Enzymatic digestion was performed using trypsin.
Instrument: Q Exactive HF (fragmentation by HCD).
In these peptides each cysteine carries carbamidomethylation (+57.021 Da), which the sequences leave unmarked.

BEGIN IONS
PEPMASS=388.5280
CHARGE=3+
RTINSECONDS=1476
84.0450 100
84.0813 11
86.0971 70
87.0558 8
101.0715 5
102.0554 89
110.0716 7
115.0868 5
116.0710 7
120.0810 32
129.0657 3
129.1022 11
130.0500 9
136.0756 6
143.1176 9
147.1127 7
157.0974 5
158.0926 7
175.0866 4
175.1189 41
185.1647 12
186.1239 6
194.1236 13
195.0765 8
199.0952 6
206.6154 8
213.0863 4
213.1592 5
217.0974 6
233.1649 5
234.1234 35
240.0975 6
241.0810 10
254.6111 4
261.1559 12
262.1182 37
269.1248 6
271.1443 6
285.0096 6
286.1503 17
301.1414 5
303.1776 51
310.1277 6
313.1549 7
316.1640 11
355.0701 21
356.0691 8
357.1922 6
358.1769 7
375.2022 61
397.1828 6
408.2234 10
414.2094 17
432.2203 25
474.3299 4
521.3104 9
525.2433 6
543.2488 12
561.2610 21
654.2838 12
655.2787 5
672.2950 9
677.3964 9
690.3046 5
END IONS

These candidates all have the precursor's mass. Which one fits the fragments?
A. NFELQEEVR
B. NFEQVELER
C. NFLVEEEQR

NFLVEEEQR, labeled C. Compare the matched b and y ions: 2 for A, 2 for B and 7 for C.

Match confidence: confident
Interpreted peaks:
84.05 → imm(E-H2O)
102.06 → imm(E)
86.10 → imm(L/I)
375.20 → b3
303.18 → y2
175.12 → y1
262.12 → b2
234.12 → a2
120.08 → imm(F)
432.22 → y3
561.26 → y4
286.15 → y2-NH3
414.21 → y3-H2O
185.16 → LV-CO internal
543.25 → y4-H2O
672.30 → y5-H2O
87.06 → a1
158.09 → y1-NH3
358.18 → b3-NH3
357.19 → b3-H2O
213.16 → LV internal
101.07 → imm(Q)
690.30 → y5